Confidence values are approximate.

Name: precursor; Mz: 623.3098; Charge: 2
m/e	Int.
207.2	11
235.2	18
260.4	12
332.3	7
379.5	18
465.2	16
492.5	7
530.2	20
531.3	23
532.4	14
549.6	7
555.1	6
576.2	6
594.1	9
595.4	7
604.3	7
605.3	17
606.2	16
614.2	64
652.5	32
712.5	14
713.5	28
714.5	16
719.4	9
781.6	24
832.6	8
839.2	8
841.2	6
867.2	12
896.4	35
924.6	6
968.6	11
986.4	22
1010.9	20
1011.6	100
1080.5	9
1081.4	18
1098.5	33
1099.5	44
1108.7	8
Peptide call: FSDDEC[Carbamidomethyl]ILIK[Label:13C(6)]
Estimated confidence: high
Mods: carbamidomethylation on C6 and a heavy SILAC label on K10
Molecular formula: C48[13C]6H86N12O19S
Precursor error: -0.3 ppm
Share of listed intensity explained: 53%
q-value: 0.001
Source protein: T-complex protein 1 subunit alpha (TCP1, P12612)
Residues: 366-375
Neutral mass: 1244.605 Da
Order not fixed by the main ion series: L8-K10
Labelled peaks:
- a2, 207.2
- b2, 235.2
- b3-H2O, 332.3
- y3, 379.5
- b4, 465.2
- y4, 492.5
- b5-H2O, 576.2
- b5, 594.1
- precursor-H2O 2+, 614.2
- y5, 652.5
- y6, 781.6
- b7, 867.2
- y7, 896.4
- y8, 1011.6
- y9-H2O, 1080.5
- y9, 1098.5

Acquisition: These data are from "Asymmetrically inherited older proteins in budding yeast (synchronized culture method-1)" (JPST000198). Source species: Saccharomyces cerevisiae. Experimental condition: material: mother cells; treatment: alpha-factor synchronization; time: one cell cycle after G1 release; fraction: fraction 2. Protein cleavage by trypsin. The instrument in this experiment was LTQ Orbitrap. MS2 resolution: low (0.5 m/z tolerance).